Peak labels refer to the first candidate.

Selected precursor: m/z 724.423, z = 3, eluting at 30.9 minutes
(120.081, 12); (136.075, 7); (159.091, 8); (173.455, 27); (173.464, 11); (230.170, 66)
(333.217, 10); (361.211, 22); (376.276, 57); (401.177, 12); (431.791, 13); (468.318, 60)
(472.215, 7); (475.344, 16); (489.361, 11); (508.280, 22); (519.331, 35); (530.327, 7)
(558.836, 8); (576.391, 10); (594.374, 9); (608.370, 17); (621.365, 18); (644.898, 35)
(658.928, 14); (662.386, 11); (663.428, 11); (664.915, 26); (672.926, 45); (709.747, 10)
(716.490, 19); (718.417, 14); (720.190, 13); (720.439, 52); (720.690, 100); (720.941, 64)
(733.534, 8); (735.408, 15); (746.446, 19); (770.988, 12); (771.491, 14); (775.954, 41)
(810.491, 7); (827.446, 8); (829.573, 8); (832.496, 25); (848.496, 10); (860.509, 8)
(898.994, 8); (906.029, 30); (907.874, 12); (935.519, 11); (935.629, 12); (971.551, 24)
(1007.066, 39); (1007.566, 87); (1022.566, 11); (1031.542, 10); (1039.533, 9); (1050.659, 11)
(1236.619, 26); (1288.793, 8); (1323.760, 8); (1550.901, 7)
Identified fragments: 120.08 (imm F) | 159.09 (imm W) | 230.17 (tag ion) | 333.22 (a1) | 361.21 (b1) | 376.28 (y1) | 468.32 (y4^2) | 508.28 (b2) | 621.37 (b3) | 662.39 (y7^2) | 718.42 (precursor-H2O^3) | 733.53 (y2) | 735.41 (b5) | 775.95 (y10^2) | 832.50 (y11^2) | 848.50 (b6) | 906.03 (y12^2) | 935.52 (b7) | 935.63 (y4) | 1050.66 (y5) | 1236.62 (b9) | 1323.76 (y7) | 1550.90 (y10)
Best candidate: (tmt)-MFIGGLSWDTTK(tmt)K(tmt), probability 99%
Modified residues: a TMT 6/10/11-plex tag on the N-terminus, a TMT 6/10/11-plex tag on K12 and a TMT 6/10/11-plex tag on K13
Molecular formula: C92[13C]12H166N19[15N]3O25S
Matched intensity: 37%
Taxon: Homo sapiens
Precursor neutral mass: 2170.247 Da
Residues whose order the peaks leave open: none

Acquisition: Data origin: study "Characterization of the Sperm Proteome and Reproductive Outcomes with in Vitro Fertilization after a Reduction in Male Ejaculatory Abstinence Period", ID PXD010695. The sample comes from Homo sapiens. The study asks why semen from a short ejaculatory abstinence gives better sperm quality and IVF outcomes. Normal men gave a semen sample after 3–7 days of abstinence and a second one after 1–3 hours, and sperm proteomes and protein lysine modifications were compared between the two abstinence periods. Sperm proteins digested with trypsin; label-free LC-MS/MS proteomics and analysis of lysine modifications (trimethyl, butyryl, propionyl, malonyl). Sample details: material: sperm from semen; clinical group: normal. Digested with trypsin. The mass spectrometer used was Orbitrap Fusion, with HCD as the fragmentation method.